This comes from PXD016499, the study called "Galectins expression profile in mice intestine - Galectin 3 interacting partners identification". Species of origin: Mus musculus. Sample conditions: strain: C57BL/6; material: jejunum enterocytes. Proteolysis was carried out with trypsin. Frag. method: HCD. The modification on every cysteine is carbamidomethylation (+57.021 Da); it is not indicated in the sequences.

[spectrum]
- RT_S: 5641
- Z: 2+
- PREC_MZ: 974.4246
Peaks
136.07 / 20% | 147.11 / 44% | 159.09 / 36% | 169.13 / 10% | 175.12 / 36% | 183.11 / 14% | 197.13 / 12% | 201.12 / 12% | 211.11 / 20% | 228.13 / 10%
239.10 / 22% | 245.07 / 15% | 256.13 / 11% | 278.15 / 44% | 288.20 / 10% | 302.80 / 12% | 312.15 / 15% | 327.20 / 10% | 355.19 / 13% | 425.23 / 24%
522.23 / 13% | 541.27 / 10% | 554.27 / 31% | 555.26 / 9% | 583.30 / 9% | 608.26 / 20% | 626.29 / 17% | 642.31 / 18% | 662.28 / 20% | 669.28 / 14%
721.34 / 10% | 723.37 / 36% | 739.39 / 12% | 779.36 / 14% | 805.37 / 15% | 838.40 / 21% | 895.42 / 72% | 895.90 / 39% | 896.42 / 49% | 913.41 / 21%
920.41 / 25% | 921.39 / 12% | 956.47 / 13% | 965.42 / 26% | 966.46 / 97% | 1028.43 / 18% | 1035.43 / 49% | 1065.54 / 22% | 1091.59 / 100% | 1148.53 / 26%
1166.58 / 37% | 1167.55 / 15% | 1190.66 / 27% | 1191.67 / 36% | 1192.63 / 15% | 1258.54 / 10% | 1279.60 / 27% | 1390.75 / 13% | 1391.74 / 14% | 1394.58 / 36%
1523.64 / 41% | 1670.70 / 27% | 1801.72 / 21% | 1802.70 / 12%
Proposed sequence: [Acetyl]-DRSQLYDDLMDEFMK - unlikely
Observed mass: 1946.835 Da
Peak identities: b(8) = 1035.43, y(1) = 147.11, y(2) = 278.15, b(12) = 1523.64, y(14)++ = 895.90, b(11) = 1394.58, y(4) = 554.27, b(13) = 1670.70, precursor-H2O++ = 965.42, b(9) = 1148.53, b(7) = 920.41, y(3) = 425.23, b(14) = 1801.72, y(7) = 913.41, Y immonium = 136.07, y(8) = 1028.43, b(5) = 642.31, b(6) = 805.37, y(5) = 669.28